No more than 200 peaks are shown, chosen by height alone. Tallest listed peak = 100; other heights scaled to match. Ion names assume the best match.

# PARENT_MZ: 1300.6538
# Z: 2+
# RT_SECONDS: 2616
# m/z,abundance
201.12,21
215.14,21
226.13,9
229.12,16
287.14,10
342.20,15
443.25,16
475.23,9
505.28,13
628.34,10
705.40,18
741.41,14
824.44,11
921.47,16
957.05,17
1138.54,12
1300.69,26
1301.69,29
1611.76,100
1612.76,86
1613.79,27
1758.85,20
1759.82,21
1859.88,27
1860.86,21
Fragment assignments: 505.28 (y4), 705.40 (y6 +SI), 921.47 (y8 +TD), 1611.76 (y14), 1758.85 (y15 +F), 1859.88 (y16 +T), 229.12 (b2 +DI), 342.20 (b3 +L), 443.25 (b4 +T), 628.34 (b6 +GQ), 741.41 (b7 +L), 201.12 (a2), 215.14 (internal LT), 287.14 (internal TGQ), 1612.76 (y14 isotope)
Potential peptides:
1) DILTGQLTFPDYVTDTDSINLMK	90%
Elemental formula: C115H182N26O40S
Calculated monoisotopic mass: 2599.2727 Da
Matched intensity: 69%
Cleavages seen: 10 of 22
Measured neutral mass: 2599.293 Da
Stretches of unproven order: D1-I2, G5-Q6, P10-D15, T16-D17, S18-I19, N20-K23

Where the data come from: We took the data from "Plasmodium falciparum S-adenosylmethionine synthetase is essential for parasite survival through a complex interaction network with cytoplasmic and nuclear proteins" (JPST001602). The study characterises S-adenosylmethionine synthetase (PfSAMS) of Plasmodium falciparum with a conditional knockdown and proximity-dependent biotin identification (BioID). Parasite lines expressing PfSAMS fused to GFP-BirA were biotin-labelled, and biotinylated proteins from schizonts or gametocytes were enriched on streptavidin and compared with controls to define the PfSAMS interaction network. Conditions of this sample: organism: Plasmodium falciparum; strain: NF54; extract: streptavidin pull-down of biotinylated proteins; method: nanoLC-MS/MS Orbitrap Exploris 480 DDA positive mode. Proteolysis was carried out with trypsin. Spectra were acquired by HCD fragmentation.